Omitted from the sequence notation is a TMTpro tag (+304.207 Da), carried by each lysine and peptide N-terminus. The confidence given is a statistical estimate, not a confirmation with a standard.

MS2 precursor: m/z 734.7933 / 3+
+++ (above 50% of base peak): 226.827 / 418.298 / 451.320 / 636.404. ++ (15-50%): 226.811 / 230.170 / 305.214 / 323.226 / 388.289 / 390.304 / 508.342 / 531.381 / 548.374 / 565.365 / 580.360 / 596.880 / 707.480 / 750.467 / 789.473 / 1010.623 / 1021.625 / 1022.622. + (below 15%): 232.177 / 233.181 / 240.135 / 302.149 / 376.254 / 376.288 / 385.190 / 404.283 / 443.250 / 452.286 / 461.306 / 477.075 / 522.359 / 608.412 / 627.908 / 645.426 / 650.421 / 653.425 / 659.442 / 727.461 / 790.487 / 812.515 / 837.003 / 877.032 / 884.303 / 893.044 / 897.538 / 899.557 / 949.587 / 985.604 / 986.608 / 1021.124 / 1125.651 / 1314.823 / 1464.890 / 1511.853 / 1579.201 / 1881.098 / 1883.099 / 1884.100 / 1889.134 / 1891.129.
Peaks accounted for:
418.298,b(1)
451.320,y(1)
596.880,b(5)^2
305.214,whole tag
750.467,y(4)
580.360,y(2)
390.304,a(1)
531.381,b(2)
1010.623,y(6)
897.538,y(5)
653.425,b(6)^2
893.044,y(10)^2
1125.651,y(7)
645.426,b(3)
Potential peptides:
1) LLNKDLFGIEK (prob. 0.99)
Modifications: only the fixed ones
Theoretical neutral mass: 2201.3605 Da
Mass error: -1.1 ppm
Intensity explained: 34%
Bonds covered: 9 of 10
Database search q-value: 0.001
Taxon: Bdellovibrio bacteriovorus
Measured neutral mass: 2201.358 Da
Order taken from the database: G8-I9

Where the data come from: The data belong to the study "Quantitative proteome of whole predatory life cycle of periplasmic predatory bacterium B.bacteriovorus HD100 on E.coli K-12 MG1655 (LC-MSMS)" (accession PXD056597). The sample was prepared from Bdellovibrio bacteriovorus HD100. Experimental condition: strain: HD100 and K-12 MG1655; material: cell pellet; genotype: wild type; medium: Ca/HEPES buffer. The protease used was trypsin. Instrument | Orbitrap Fusion Lumos.